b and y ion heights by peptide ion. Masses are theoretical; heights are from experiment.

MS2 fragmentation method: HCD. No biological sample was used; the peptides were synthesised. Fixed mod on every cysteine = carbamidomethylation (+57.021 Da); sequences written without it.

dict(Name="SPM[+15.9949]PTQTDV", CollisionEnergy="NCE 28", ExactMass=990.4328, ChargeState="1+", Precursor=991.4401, x=[185.092, 332.127, 429.180, 462.219, 530.228, 658.286, 660.320, 759.334, 807.355, 874.361, 904.408], RelativeIntensity=[3, 5, 3, 7, 12, 20, 100, 10, 15, 17, 8], ion=["b2+", "b3+", "b4+", "y4+", "b5+", "b6+", "y6+", "b7+", "y7+", "b8+", "y8+"])

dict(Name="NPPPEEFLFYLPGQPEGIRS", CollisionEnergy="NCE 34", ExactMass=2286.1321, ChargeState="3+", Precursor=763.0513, x=[106.050, 136.074, 212.103, 262.151, 329.680, 432.257, 470.746, 561.299, 658.352, 786.410, 811.362, 843.432, 924.446, 940.485, 941.473, 1053.569, 1071.515, 1234.578, 1347.662], RelativeIntensity=[3, 48, 16, 3, 5, 6, 26, 3, 43, 5, 5, 17, 21, 100, 34, 5, 20, 7, 4], ion=["y1+", "imm(Y)", "b2+", "y2+", "y6++", "y4+", "y9++", "y5+", "y6+", "y7+", "b7+", "y8+", "b8+", "y9+", "y16++", "y10+", "b9+", "b10+", "b11+"])

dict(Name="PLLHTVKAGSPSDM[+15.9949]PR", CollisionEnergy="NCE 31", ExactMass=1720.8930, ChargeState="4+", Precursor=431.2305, x=[136.589, 175.119, 210.107, 211.144, 231.147, 272.172, 281.671, 324.228, 359.663, 367.885, 395.253, 419.207, 461.287, 502.798, 531.256, 534.234, 562.335, 621.266, 652.354, 661.403, 718.319], RelativeIntensity=[8, 38, 5, 52, 14, 86, 14, 11, 70, 24, 6, 52, 18, 51, 10, 100, 15, 83, 17, 23, 20], ion=["y2++", "y1+", "y3++", "b2+", "b4++", "y2+", "b5++", "b3+", "y6++", "b11+++", "b7++", "y3+", "b4+", "b10++", "y10++", "y4+", "b5+", "y5+", "b13++", "b6+", "y6+"])

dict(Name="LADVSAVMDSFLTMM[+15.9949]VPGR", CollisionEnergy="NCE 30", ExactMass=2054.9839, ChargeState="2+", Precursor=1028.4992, x=[175.119, 185.128, 300.155, 329.193, 399.224, 428.262, 557.293, 575.297, 656.361, 706.337, 807.385, 920.469, 1154.570, 1269.597, 1400.637], RelativeIntensity=[15, 17, 60, 100, 11, 16, 17, 11, 10, 29, 37, 18, 27, 33, 68], ion=["y1+", "b2+", "b3+", "y3+", "b4+", "y4+", "b6+", "y5+", "b7+", "y6+", "y7+", "y8+", "y10+", "y11+", "y12+"])

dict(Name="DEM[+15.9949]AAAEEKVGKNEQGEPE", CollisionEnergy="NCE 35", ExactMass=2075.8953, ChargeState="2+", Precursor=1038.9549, x=[148.060, 245.077, 245.113, 374.156, 392.112, 463.149, 496.205, 534.186, 559.236, 605.224, 734.266, 759.841, 772.365, 823.870, 843.402, 863.309, 916.902, 916.920, 930.416, 987.438, 1086.506, 1090.472, 1147.494, 1214.601, 1275.589, 1343.644, 1472.686, 1543.724], RelativeIntensity=[4, 14, 100, 1, 38, 24, 1, 15, 2, 8, 4, 2, 1, 2, 3, 3, 6, 6, 2, 8, 4, 5, 2, 4, 1, 3, 2, 1], ion=["y1+", "b2+", "y2+", "y3+", "b3+", "b4+", "b9++", "b5+", "y5+", "b6+", "b7+", "b14++", "y14++", "b15++", "y16++", "b8+", "b17++", "y17++", "y8+", "y9+", "y10+", "b10+", "b11+", "y11+", "b12+", "y12+", "y13+", "y14+"])

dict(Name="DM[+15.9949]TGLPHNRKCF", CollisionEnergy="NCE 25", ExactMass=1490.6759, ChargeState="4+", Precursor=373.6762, x=[166.086, 263.070, 320.161, 362.682, 376.863, 410.545, 421.139, 431.211, 479.737, 536.279, 564.790, 724.356], RelativeIntensity=[35, 8, 21, 6, 7, 11, 5, 21, 100, 7, 29, 10], ion=["y1+", "b2+", "y7+++", "y5++", "y9+++", "y10+++", "b4+", "y6++", "y7++", "y8++", "y9++", "y5+"])

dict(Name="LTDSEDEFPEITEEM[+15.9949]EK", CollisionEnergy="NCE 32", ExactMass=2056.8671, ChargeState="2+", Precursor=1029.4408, x=[147.113, 215.139, 276.155, 330.166, 417.198, 423.191, 546.241, 552.233, 561.255, 661.268, 681.276, 699.311, 782.324, 790.310, 895.408, 937.379, 1024.450, 1121.503, 1268.572, 1397.614, 1512.641, 1728.716], RelativeIntensity=[3, 13, 3, 8, 4, 14, 3, 13, 3, 10, 13, 10, 37, 7, 12, 4, 5, 100, 26, 4, 8, 3], ion=["y1+", "b2+", "y2+", "b3+", "b4+", "y3+", "b5+", "y4+", "y9++", "b6+", "y5+", "y11++", "y6+", "b7+", "y7+", "b8+", "y8+", "y9+", "y10+", "y11+", "y12+", "y14+"])

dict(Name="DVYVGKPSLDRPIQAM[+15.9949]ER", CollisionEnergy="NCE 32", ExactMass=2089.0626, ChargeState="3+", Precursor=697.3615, x=[175.119, 215.103, 304.162, 378.166, 430.718, 477.234, 508.769, 522.234, 534.256, 566.282, 615.828, 622.824, 650.293, 662.351, 664.354, 666.340, 714.867, 759.404, 778.914, 784.925, 807.425, 856.959, 860.429, 893.961, 938.491, 958.483, 1016.531, 1074.547], RelativeIntensity=[8, 34, 1, 51, 1, 5, 12, 1, 2, 2, 2, 1, 1, 1, 1, 4, 100, 1, 9, 1, 85, 32, 5, 1, 19, 1, 1, 1], ion=["y1+", "b2+", "y2+", "b3+", "y7++", "b4+", "y8++", "y4+", "b5+", "y9++", "b11++", "y10++", "y5+", "b6+", "b12++", "y11++", "y12++", "b7+", "y13++", "b14++", "y14++", "y15++", "y7+", "b16++", "y16++", "b17++", "y8+", "b10+"])